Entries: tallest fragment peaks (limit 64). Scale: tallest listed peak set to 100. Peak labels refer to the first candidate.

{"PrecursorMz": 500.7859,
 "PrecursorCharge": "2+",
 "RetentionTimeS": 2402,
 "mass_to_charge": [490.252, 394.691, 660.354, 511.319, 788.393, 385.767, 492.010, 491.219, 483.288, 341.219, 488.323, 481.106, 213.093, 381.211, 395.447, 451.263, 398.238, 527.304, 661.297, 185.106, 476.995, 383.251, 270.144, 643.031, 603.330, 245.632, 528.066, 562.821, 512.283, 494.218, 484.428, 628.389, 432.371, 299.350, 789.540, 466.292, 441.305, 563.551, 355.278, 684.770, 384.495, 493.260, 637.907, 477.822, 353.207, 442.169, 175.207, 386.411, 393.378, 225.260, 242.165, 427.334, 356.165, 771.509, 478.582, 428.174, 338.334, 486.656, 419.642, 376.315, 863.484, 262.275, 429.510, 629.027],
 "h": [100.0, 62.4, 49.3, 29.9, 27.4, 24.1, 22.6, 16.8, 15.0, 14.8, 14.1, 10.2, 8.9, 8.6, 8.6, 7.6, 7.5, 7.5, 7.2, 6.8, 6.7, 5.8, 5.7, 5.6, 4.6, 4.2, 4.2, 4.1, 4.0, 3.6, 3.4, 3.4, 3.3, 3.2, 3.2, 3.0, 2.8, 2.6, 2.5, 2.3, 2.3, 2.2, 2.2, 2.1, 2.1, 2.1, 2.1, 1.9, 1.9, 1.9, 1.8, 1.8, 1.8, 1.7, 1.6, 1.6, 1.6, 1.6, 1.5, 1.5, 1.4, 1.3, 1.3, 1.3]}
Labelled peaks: 245.632 y4++; 341.219 b3; 381.211 b4-NH3; 398.238 b4; 451.263 y8++; 490.252 y4; 511.319 b5; 603.330 y5; 660.354 y6; 788.393 y7
Top hit: VLQGIPMSR
Assignment confidence: 99%
Other contenders: none
PTMs: none
Chemical formula: C43H77N13O12S
Mass error: +3.7 ppm
Share of listed intensity explained: 45%
Observed mass: 999.557 Da
Order not fixed by the main ion series: P6-R9

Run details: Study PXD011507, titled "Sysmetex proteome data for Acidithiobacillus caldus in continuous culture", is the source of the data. Species: Acidithiobacillus caldus. Sample conditions: strain: DSM 8584; genome: GCF_000175575.2; setting: axenic continuous culture, 38 °C; medium: Mackintosh basal salt medium with 5 mM potassium tetrathionate, pH 2.0. Digestion was done with trypsin. Measured on LTQ Orbitrap Elite (CID).